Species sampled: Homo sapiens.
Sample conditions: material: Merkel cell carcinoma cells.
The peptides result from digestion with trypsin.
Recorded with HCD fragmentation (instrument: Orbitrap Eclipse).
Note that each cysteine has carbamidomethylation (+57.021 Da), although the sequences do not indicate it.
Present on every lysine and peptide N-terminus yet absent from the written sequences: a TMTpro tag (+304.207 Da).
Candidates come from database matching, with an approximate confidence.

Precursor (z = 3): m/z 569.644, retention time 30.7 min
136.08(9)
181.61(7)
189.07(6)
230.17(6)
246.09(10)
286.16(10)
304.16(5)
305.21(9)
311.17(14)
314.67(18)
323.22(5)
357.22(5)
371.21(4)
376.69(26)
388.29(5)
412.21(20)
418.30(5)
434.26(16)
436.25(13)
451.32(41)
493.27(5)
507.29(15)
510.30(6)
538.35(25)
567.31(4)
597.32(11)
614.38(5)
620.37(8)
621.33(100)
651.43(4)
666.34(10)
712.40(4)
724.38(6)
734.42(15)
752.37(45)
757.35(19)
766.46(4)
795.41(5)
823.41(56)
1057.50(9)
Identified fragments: 136.08 Y immonium, 305.21 intact tag, 434.26 b1, 451.32 y1, 538.35 y2, 597.32 b2, 651.43 y3, 757.35 b3, 766.46 y4
Candidate sequences:
  EYCIADLSK - 0.95
PTMs: only the fixed ones
Calculated monoisotopic mass: 1705.9206 Da
Bonds covered: 7 of 8
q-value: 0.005
Protein's organism: Homo sapiens
Stretches of unproven order: I4-A5